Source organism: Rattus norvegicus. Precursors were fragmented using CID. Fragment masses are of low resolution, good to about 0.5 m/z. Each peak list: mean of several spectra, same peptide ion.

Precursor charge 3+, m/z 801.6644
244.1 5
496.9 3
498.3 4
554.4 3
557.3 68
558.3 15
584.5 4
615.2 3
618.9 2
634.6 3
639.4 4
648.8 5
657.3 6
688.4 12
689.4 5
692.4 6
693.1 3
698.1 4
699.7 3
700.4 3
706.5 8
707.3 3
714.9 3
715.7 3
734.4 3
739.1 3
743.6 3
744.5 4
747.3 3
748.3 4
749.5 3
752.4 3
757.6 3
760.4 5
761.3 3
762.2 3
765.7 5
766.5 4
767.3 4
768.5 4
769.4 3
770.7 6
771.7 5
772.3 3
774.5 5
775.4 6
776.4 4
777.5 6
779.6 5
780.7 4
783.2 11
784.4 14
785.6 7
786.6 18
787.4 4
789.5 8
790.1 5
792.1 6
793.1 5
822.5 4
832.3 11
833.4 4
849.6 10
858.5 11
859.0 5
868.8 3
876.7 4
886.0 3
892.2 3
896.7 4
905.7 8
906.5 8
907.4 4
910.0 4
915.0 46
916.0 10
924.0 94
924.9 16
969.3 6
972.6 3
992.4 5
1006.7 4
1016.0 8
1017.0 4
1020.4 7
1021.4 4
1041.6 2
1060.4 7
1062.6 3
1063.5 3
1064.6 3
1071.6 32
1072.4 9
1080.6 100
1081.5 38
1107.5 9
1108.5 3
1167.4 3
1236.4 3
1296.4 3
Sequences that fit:
1. DSAQKDDM(ox)IFEDC(cam)GSMPSEPK: confident
Formula: C97H151N25O40S3 | Explained intensity: 57% | From protein: Sodium/potassium-transporting ATPase subunit beta-1 (Atp1b1, P07340) | Location: 114-134 | Taxon: Rattus norvegicus | Residues whose order the peaks leave open: D1-D7, M8-I9, P17-E19, P20-K21
Peaks accounted for:
* 244.1 = y2+
* 557.3 = y5+
* 688.4 = y6+
* 775.4 = y7+
* 832.3 = y8+
* 1107.5 = y10+
* 1236.4 = y11+
* 618.9 = y11++
* 692.4 = y12++
* 760.4 = b7+
* 1020.4 = b9+
* 648.8 = b11++
* 706.5 = b12++
* 786.6 = b13++
* 858.5 = b15++
* 924.0 = b16++
* 1080.6 = b19++
* 849.6 = b15-H2O++
* 915.0 = b16-H2O++
* 1071.6 = b19-H2O++
* 558.3 = y5+ iso1
* 689.4 = y6+ iso1
* 761.3 = b7+ iso1
* 776.4 = y7+ iso1
* 833.4 = y8+ iso1
* 1021.4 = b9+ iso1
* 1108.5 = y10+ iso1